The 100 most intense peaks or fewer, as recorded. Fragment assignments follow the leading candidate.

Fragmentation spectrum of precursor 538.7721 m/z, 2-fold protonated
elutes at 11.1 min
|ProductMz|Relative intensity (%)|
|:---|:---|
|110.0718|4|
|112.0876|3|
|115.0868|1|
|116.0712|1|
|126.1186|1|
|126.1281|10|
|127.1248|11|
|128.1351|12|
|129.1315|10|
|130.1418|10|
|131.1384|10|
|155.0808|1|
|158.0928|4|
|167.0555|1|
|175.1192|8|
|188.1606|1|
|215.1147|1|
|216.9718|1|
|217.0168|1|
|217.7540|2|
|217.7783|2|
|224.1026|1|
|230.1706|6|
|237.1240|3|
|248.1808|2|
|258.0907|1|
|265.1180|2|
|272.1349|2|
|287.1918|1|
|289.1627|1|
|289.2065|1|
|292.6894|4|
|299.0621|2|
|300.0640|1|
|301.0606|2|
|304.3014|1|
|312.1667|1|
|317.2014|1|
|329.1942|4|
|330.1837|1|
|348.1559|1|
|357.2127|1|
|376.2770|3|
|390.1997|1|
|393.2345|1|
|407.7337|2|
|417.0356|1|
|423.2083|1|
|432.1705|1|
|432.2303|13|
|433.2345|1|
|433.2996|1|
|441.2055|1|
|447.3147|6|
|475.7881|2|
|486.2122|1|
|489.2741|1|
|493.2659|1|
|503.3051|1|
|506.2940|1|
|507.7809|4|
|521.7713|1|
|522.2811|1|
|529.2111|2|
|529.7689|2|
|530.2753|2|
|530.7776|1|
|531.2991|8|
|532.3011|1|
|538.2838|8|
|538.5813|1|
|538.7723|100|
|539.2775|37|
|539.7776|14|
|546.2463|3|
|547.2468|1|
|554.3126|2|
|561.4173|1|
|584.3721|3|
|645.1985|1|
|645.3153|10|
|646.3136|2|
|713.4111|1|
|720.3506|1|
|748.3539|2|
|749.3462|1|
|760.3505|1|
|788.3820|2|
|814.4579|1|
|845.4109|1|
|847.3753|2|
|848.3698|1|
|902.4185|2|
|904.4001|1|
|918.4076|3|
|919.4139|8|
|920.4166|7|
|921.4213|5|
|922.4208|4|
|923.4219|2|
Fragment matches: y1 (175.1192) | y3 (289.1627) | y5 (546.2463) | y6 (645.3153) | b1 (317.2014) | b2 (432.2303) | b3 (531.2991) | b5 (788.3820) | b6 (845.4109) | b7 (902.4185) | y1-NH3 (158.0928) | y2-NH3 (215.1147) | y3-NH3 (272.1349) | y4-NH3 (432.1705) | a1 (289.2065) | a3 (503.3051) | p-H2O(2+) (529.7689) | p(2+) (538.7723) | immonium R-NH3 (112.0876) | tag ion (230.1706) | tag reporter (126.1186) | tag reporter (126.1281) | tag reporter (127.1248) | tag reporter (128.1351) | tag reporter (129.1315) | tag reporter (130.1418) | tag reporter (131.1384) | b2 13C (433.2345) | p-H2O(2+) 13C (530.2753) | p-H2O(2+) 13C2 (530.7776) | b3 13C (532.3011) | p(2+) 13C (539.2775) | p(2+) 13C2 (539.7776) | y5 13C (547.2468) | y6 13C (646.3136)
Best candidate: (tmt)-SDVPC(cam)GGR
Confidence: confident, 99%
Monoisotopic mass: 1075.5283 Da
Matched intensity: 70%
Source protein: Collagen type IV alpha 2 chain (Col4a2, F1M6Q3)
Protein positions: 38-45
Neutral mass: 1075.530 Da
Residues whose order the peaks leave open: P4-C5

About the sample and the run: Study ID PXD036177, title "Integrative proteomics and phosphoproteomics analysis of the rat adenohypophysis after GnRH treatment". Sample organism: Rattus norvegicus. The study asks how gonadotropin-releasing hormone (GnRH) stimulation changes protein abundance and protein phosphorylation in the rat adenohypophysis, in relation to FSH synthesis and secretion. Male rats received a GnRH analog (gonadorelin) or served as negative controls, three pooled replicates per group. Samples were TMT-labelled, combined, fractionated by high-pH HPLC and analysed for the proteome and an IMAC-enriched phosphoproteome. Recorded for this sample: material: adenohypophysis; multiplexed conditions: negative control and GnRH (gonadorelin) treated. Digestion enzyme: trypsin. MS/MS on Q Exactive HF, fragmentation by HCD.